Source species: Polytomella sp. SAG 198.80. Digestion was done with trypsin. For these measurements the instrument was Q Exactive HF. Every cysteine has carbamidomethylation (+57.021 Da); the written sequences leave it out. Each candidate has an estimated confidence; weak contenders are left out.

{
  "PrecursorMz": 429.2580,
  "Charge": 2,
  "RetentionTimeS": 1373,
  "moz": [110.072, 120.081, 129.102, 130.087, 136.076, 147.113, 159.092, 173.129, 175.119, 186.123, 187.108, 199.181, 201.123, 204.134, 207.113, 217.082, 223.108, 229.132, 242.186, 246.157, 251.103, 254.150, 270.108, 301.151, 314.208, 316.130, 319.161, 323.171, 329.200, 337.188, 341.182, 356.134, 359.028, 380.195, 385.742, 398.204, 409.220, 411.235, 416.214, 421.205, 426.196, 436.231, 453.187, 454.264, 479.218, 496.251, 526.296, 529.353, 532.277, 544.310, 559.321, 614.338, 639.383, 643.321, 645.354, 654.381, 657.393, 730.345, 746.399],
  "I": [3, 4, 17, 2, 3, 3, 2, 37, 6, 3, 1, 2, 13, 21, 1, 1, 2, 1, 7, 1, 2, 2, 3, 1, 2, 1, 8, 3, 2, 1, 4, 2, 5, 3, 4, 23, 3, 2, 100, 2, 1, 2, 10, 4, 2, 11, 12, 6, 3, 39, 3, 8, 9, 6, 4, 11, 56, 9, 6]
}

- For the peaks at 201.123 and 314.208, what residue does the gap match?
  Gap 113.085: leucine or isoleucine (L/I), residue mass 113.084.

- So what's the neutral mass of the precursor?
  856.501 Da, which is the difference m/z − 1.00728 multiplied by 2.

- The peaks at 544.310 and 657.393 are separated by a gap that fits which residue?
  The difference is 113.083, which corresponds to leucine or isoleucine (L/I), residue mass 113.084.

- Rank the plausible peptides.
  SLLKPDGK (confidence 0.99)

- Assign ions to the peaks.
  129.102 y1-H2O, 130.087 y1-NH3, 147.113 y1, 173.129 a2, 186.123 y2-H2O, 187.108 y2-NH3, 201.123 b2, 204.134 y2, 242.186 internal LK, 270.108 internal PDG, 301.151 y3-H2O, 314.208 b3, 319.161 y3, 329.200 y6^2, 341.182 internal KPD, 385.742 y7^2, 398.204 y4-H2O, 416.214 y4, 454.264 internal LKPD, 526.296 y5-H2O, 544.310 y5, 639.383 y6-H2O, 654.381 b6, 657.393 y6

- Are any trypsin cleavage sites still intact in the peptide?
  None were missed.

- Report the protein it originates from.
  Enoyl reductase (ER) domain-containing protein (PPAR00522_LOCUS15430, A0A7S0VAU5, Polytomella parva), residues 331 to 338.

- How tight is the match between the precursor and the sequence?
  Calc. m/z 429.2582, error -0.4 ppm.